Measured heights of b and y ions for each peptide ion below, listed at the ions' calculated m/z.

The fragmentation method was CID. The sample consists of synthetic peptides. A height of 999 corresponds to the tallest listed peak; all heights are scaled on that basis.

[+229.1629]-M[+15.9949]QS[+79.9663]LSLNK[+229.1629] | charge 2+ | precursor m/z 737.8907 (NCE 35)
{376.276, 250} [y1]
{377.206, 150} [b1]
{485.762, 20} [y6++]
{490.319, 270} [y2]
{505.264, 100} [b2]
{603.403, 280} [y3]
{672.263, 90} [b3]
{690.435, 999} [y4]
{785.347, 70} [b4]
{803.519, 689} [y5]
{872.379, 130} [b5]
{970.517, 70} [y6]
{985.463, 40} [b6]
{1098.576, 20} [y7]
{1099.506, 140} [b7]

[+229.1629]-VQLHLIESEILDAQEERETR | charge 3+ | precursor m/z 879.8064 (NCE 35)
{276.167, 176} [y2]
{281.159, 20} [y4++]
{329.239, 157} [b1]
{345.680, 98} [y5++]
{354.224, 196} [b4++]
{405.209, 78} [y3]
{410.766, 196} [b5++]
{457.297, 274} [b2]
{467.308, 78} [b6++]
{474.231, 78} [y7++]
{509.749, 999} [y8++]
{531.829, 255} [b7++]
{561.310, 137} [y4]
{567.263, 98} [y9++]
{570.381, 294} [b3]
{575.345, 118} [b8++]
{623.805, 59} [y10++]
{639.866, 353} [b9++]
{680.347, 235} [y11++]
{690.353, 98} [y5]
{696.408, 137} [b10++]
{707.440, 294} [b4]
{744.868, 137} [y12++]
{752.950, 157} [b11++]
{788.384, 411} [y13++]
{810.464, 274} [b12++]
{819.396, 137} [y6]
{820.524, 353} [b5]
{845.982, 333} [b13++]
{852.905, 627} [y14++]
{909.447, 196} [y15++]
{933.608, 215} [b6]
{947.454, 59} [y7]
{965.989, 196} [y16++]
{974.533, 118} [b15++]
{1018.491, 294} [y8]
{1034.519, 313} [y17++]
{1039.054, 98} [b16++]
{1062.651, 294} [b7]
{1091.061, 157} [y18++]
{1117.105, 196} [b17++]
{1133.518, 98} [y9]
{1149.683, 137} [b8]
{1155.090, 450} [y19++]
{1181.626, 842} [b18++]
{1232.150, 215} [b19++]
{1246.602, 78} [y10]
{1278.725, 78} [b9]
{1391.810, 39} [b10]
{1504.894, 20} [b11]
{1619.921, 274} [b12]
{1948.059, 20} [b15]

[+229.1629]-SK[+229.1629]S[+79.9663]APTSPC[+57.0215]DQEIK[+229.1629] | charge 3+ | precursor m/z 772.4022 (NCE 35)
{317.202, 40} [b1]
{337.734, 100} [b2++]
{373.734, 10} [y4++]
{376.276, 350} [y1]
{421.233, 40} [b3++]
{456.751, 110} [b4++]
{489.360, 360} [y2]
{505.278, 20} [b5++]
{511.263, 10} [y6++]
{555.802, 40} [b6++]
{559.789, 360} [y7++]
{599.318, 90} [b7++]
{603.305, 90} [y8++]
{618.402, 220} [y3]
{647.844, 50} [b8++]
{653.829, 20} [y9++]
{674.460, 120} [b2]
{702.356, 210} [y10++]
{727.859, 480} [b9++]
{737.874, 190} [y11++]
{746.461, 999} [y4]
{785.373, 539} [b10++]
{821.373, 10} [y12++]
{841.458, 10} [b3]
{849.402, 80} [b11++]
{861.488, 200} [y5]
{912.496, 70} [b4]
{913.923, 140} [b12++]
{970.465, 160} [b13++]
{1000.002, 30} [y13++]
{1009.548, 20} [b5]
{1021.519, 180} [y6]
{1118.571, 559} [y7]
{1197.628, 20} [b7]
{1205.603, 120} [y8]
{1306.651, 20} [y9]
{1403.704, 260} [y10]
{1474.741, 100} [y11]

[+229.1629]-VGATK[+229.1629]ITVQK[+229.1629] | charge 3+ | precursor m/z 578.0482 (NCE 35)
{188.642, 32} [y1++]
{302.205, 16} [y3++]
{329.239, 161} [b1]
{376.276, 290} [y1]
{386.260, 64} [b2]
{457.297, 129} [b3]
{458.305, 500} [b5++]
{504.334, 274} [y2]
{514.847, 387} [b6++]
{558.345, 113} [b4]
{565.371, 258} [b7++]
{587.900, 64} [y6++]
{603.403, 210} [y3]
{614.905, 258} [b8++]
{638.424, 145} [y7++]
{673.942, 113} [y8++]
{678.934, 193} [b9++]
{702.453, 999} [y9++]
{704.450, 354} [y4]
{817.534, 145} [y5]
{915.603, 16} [b5]
{1028.687, 16} [b6]
{1228.803, 16} [b8]

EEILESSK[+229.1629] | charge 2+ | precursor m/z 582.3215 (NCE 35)
{259.092, 50} [b2]
{340.195, 10} [y4++]
{372.177, 70} [b3]
{376.276, 210} [y1]
{396.737, 40} [y5++]
{453.279, 90} [y6++]
{463.308, 210} [y2]
{485.261, 100} [b4]
{517.800, 20} [y7++]
{550.340, 999} [y3]
{614.303, 140} [b5]
{679.382, 260} [y4]
{701.335, 60} [b6]
{788.367, 40} [b7]
{792.466, 120} [y5]
{905.551, 30} [y6]

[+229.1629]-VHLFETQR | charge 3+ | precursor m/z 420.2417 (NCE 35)
{175.119, 90} [y1]
{233.652, 250} [b2++]
{267.138, 10} [y4++]
{290.194, 370} [b3++]
{303.178, 40} [y2]
{329.239, 90} [b1]
{340.672, 70} [y5++]
{363.729, 210} [b4++]
{397.214, 170} [y6++]
{404.225, 330} [y3]
{428.250, 60} [b5++]
{465.743, 70} [y7++]
{466.298, 999} [b2]
{478.774, 80} [b6++]
{533.268, 609} [y4]
{542.803, 80} [b7++]
{579.382, 250} [b3]
{680.336, 500} [y5]
{793.420, 40} [y6]

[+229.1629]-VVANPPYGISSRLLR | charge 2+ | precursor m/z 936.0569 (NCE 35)
{329.239, 290} [b1]
{401.287, 50} [y3]
{428.307, 380} [b2]
{499.344, 370} [b3]
{557.388, 10} [y4]
{581.341, 10} [y10++]
{613.387, 999} [b4]
{629.867, 60} [y11++]
{644.420, 20} [y5]
{686.888, 50} [y12++]
{710.440, 90} [b5]
{722.407, 40} [y13++]
{731.452, 30} [y6]
{735.917, 120} [b12++]
{771.941, 110} [y14++]
{792.459, 80} [b13++]
{807.493, 20} [b6]
{844.536, 20} [y7]
{849.001, 250} [b14++]
{901.558, 60} [y8]
{970.556, 60} [b7]
{1027.577, 50} [b8]
{1064.621, 10} [y9]
{1140.661, 80} [b9]
{1161.674, 50} [y10]
{1227.693, 30} [b10]
{1258.727, 480} [y11]
{1314.725, 10} [b11]
{1372.770, 80} [y12]
{1443.807, 70} [y13]
{1470.827, 40} [b12]
{1542.875, 80} [y14]
{1696.995, 200} [b14]

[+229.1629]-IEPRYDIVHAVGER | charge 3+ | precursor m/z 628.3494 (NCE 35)
{230.629, 70} [y4++]
{343.254, 50} [b1]
{361.183, 10} [y3]
{363.229, 20} [b4++]
{444.761, 70} [b5++]
{460.251, 20} [y4]
{472.297, 490} [b2]
{502.274, 300} [b6++]
{531.289, 40} [y5]
{558.816, 30} [b7++]
{569.350, 20} [b3]
{579.799, 20} [y10++]
{608.350, 130} [b8++]
{668.347, 40} [y6]
{676.880, 60} [b9++]
{706.376, 999} [y12++]
{712.398, 30} [b10++]
{725.451, 10} [b4]
{761.933, 40} [b11++]
{767.416, 40} [y7]
{770.897, 30} [y13++]
{790.443, 40} [b12++]
{854.965, 80} [b13++]
{880.500, 130} [y8]
{1158.590, 10} [y10]